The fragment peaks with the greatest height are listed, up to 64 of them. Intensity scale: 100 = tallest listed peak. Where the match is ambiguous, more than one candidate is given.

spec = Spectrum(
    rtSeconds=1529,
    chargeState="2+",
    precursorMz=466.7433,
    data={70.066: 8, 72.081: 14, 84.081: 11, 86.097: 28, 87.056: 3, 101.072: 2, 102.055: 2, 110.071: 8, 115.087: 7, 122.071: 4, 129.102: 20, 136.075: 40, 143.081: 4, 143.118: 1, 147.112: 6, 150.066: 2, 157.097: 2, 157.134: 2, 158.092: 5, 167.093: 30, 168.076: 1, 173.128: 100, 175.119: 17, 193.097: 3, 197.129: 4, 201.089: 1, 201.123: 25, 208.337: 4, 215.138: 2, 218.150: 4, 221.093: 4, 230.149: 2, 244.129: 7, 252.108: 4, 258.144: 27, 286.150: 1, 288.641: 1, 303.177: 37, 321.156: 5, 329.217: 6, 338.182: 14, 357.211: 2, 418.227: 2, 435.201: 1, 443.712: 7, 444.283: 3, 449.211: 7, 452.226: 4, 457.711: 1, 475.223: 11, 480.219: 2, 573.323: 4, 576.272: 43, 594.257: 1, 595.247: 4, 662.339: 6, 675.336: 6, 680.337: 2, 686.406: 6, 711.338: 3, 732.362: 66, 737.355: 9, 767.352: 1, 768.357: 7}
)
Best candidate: SLGVTGDQR
Chance of being right: 99%
Lower-ranked matches: nothing close
Modifications: none
Elemental formula: C37H65N13O15
Theoretical neutral mass: 931.4723 Da
Explained intensity: 62%
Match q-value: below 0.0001
Neutral mass: 931.472 Da
Residues the ladder does not order: S1-L2, G6-D7
What each peak is: 173.13 (a2), 732.36 (y7), 576.27 (y5), 303.18 (y2), 86.10 (immonium L/I), 258.14 (b3), 201.12 (b2), 129.10 (internal-GV-CO), 175.12 (y1), 72.08 (immonium V), 475.22 (y4), 675.34 (y6), 329.22 (a4), 158.09 (y1-NH3), 157.10 (internal-GV), 230.15 (a3), 357.21 (b4), 101.07 (immonium Q), 286.15 (y2-NH3), 288.64 (y5 2+)

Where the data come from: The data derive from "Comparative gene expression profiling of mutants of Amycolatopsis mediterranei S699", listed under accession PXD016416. This sample is of Amycolatopsis mediterranei S699 origin. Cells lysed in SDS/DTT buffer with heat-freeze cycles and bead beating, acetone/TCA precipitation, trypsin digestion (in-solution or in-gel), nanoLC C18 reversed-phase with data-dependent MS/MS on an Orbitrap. Sample conditions: material: cells. The protease here was trypsin. Instrument of acquisition: Q Exactive.